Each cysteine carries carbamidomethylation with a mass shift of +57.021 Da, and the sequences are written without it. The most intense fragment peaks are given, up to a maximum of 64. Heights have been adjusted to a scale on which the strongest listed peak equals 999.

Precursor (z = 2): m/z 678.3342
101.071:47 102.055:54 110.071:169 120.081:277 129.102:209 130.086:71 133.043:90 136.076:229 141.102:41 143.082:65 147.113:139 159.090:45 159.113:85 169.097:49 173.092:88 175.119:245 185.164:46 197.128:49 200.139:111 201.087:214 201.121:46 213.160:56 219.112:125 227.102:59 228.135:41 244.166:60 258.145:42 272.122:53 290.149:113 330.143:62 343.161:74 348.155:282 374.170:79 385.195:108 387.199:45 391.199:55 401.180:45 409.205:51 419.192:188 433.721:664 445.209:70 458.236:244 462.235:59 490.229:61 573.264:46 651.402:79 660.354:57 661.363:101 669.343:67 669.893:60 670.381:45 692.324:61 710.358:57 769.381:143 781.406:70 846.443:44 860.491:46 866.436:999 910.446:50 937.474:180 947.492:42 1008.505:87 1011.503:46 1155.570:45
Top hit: AEFAAPPVDAPDR
Match confidence: confident, 99%
Close rivals: none in contention
Modifications: none | Molecular formula: C60H90N16O20 | Monoisotopic mass: 1354.6517 Da | Intensity explained: 64% | Organism: Mus musculus | Neutral mass: 1354.654 Da | Stretches of unproven order: A1-E2, P7-V8
Matched peaks: 866.44 -> y(8); 433.72 -> y(8)++; 348.16 -> b(3); 120.08 -> immonium F; 175.12 -> y(1); 458.24 -> y(4); 201.09 -> b(2); 419.19 -> b(4); 937.47 -> y(9); 769.38 -> y(7); 219.11 -> internal-FA; 290.15 -> y(2); 385.20 -> y(7)++; 173.09 -> a(2); 1008.51 -> y(10); 143.08 -> internal-AA; 330.14 -> b(3)-H2O; 490.23 -> b(5); 462.24 -> a(5); 391.20 -> a(4); 102.06 -> immonium E; 409.21 -> internal-PPVD; 197.13 -> internal-PV; 169.10 -> internal-AP; 573.26 -> y(5); 387.20 -> y(3); 401.18 -> b(4)-H2O; 1155.57 -> y(11); 141.10 -> internal-AP-CO

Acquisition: organism=Mus musculus. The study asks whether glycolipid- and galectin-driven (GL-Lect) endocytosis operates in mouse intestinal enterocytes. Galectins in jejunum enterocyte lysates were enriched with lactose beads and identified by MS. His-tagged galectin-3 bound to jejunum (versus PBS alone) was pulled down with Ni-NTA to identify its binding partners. Recorded for this sample: strain: C57BL/6; material: jejunum enterocytes. Proteolysis: trypsin. Fragmentation: HCD.